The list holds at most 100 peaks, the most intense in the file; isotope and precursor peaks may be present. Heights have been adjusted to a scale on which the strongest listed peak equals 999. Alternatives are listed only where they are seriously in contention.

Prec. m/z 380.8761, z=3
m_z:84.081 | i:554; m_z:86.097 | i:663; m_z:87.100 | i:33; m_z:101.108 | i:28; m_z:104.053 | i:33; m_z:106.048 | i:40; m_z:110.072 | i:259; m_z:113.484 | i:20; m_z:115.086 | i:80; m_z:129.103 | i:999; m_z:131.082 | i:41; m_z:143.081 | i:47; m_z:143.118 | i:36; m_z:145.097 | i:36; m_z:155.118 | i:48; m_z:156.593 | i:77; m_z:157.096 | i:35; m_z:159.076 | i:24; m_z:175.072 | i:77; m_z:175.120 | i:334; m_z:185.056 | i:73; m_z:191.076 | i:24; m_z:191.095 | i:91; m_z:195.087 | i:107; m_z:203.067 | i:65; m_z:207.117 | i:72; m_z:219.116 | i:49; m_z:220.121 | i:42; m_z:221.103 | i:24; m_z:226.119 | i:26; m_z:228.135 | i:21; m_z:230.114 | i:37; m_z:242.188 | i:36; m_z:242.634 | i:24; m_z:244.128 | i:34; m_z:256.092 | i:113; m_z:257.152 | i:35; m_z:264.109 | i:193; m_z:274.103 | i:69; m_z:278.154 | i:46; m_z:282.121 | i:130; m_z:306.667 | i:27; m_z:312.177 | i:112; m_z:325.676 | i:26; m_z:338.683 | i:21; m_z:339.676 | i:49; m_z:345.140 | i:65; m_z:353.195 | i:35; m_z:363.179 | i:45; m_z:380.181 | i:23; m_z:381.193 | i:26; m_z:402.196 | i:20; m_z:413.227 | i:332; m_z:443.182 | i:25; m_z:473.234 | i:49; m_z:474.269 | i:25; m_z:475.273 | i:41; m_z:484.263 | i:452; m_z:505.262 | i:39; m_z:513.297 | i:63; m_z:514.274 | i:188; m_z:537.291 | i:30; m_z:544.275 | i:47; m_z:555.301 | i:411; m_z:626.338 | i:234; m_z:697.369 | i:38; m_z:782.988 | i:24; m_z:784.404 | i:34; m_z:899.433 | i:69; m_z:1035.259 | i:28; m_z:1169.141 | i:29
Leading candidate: IKDSAAAATHR, 99%
Mods: none | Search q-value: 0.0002 | Protein's organism: Streptomyces rimosus | Residues the ladder does not order: none
Ion assignments: 84.081 immonium K-17, 86.097 immonium L/I, 87.100 immonium L/I M+1, 101.108 immonium K, 110.072 immonium H, 115.086 int(AA-28), 131.082 int(SA-28), 143.081 int(AA), 156.593 y2(2+), 157.096 y2(2+) M+1, 159.076 int(SA), 175.072 int(DS-28), 175.120 y1, 185.056 int(DS-18), 203.067 int(DS), 207.117 y3(2+), 230.114 int(SAA), 242.188 b2, 242.634 y4(2+), 244.128 int(KD), 256.092 int(DSA-18), 274.103 int(DSA), 278.154 y5(2+), 312.177 y2, 345.140 int(DSAA), 402.196 int(KDSA), 413.227 y3, 484.263 y4, 505.262 y10-18(2+), 514.274 y10(2+), 537.291 y5-18, 555.301 y5, 626.338 y6, 697.369 y7, 784.404 y8, 899.433 y9

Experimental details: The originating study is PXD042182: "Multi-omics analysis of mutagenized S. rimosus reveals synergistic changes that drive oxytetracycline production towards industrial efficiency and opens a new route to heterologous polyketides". The sample was prepared from Streptomyces rimosus subsp. rimosus. Recorded for this sample: material: cells. Cleaved with trypsin. Note that the instrument was Q Exactive HF. The software merged each recognised isotope cluster into one peak at charge 1.